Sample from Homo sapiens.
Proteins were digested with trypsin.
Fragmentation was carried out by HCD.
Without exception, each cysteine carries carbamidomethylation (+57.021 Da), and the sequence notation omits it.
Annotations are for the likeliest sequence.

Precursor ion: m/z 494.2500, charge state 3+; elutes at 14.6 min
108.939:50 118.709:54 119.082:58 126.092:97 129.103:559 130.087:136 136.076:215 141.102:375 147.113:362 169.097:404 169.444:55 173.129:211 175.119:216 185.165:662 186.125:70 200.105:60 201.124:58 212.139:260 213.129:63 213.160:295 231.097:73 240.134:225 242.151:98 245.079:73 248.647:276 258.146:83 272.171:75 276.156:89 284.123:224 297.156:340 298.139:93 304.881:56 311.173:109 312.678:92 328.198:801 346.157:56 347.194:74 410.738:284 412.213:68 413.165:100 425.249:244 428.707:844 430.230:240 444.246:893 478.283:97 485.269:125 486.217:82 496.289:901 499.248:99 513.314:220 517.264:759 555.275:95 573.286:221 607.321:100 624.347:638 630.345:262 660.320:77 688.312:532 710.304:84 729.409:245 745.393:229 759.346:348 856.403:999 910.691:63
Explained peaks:
147.113	y1 +K
276.156	y2 +E
347.194	y3 +A
444.246	y4 +P
573.286	y5 +E
688.312	y6 +D
759.346	y7 +A
856.403	y8 +P
428.707	y8++
328.198	b3 +KAQ
425.249	b4 +P
213.129	b4++
496.289	b5 +A
248.647	b5++
624.347	b6 +Q
312.678	b6++
129.103	y1-H2O
130.087	y1-NH3
258.146	y2-H2O
555.275	y5-H2O
311.173	b3-NH3
478.283	b5-H2O
240.134	b5-NH3++
607.321	b6-NH3
141.102	internal PA-CO
169.097	internal PA
200.105	internal AQ
245.079	internal DE
284.123	internal PAD
297.156	internal AQP
298.139	internal EPA
413.165	internal PADE
Sequence: KAQPAQPADEPAEK isolated at M+1 - 90%
Elemental formula: C63H102N18O23
Theoretical neutral mass: 1478.7365 Da
From protein: Proteasome subunit alpha type-1 (PSMA1, P25786)
Position in protein: 243-256
Precursor neutral mass: 1479.728 Da (M+1 peak)
Order not fixed by the main ion series: K1-Q3